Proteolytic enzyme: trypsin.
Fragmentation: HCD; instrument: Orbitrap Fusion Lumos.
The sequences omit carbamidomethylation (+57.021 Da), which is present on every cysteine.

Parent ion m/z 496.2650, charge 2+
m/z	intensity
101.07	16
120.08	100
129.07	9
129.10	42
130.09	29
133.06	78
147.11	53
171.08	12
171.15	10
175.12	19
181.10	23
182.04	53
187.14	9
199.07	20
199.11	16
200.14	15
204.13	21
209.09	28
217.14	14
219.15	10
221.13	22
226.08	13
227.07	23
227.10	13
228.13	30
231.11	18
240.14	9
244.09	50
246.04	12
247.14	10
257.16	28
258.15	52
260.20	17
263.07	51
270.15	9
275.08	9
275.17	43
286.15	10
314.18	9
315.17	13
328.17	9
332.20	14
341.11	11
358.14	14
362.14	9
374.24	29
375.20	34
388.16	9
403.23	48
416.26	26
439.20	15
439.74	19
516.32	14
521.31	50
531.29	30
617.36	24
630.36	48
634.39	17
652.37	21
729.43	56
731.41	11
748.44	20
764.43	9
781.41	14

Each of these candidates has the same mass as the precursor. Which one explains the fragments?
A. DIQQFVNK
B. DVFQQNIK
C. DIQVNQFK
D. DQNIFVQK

D: DQNIFVQK. Matched b and y ion counts: 1 for A, 4 for B, 1 for C and 8 for D.

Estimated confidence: 0.99
Interpreted peaks: 120.08 (immonium F) | 147.11 (y1+) | 258.15 (y2-NH3+) | 244.09 (b2+) | 521.31 (y4+) | 275.17 (y2+) | 129.10 (y1-H2O+) | 375.20 (internal NIF) | 374.24 (y3+) | 130.09 (y1-NH3+) | 257.16 (y2-H2O+) | 617.36 (y5-NH3+) | 227.07 (b2-NH3+) | 748.44 (y6+) | 634.39 (y5+) | 101.07 (immonium Q) | 358.14 (b3+) | 226.08 (b2-H2O+) | 731.41 (y6-NH3+) | 341.11 (b3-NH3+)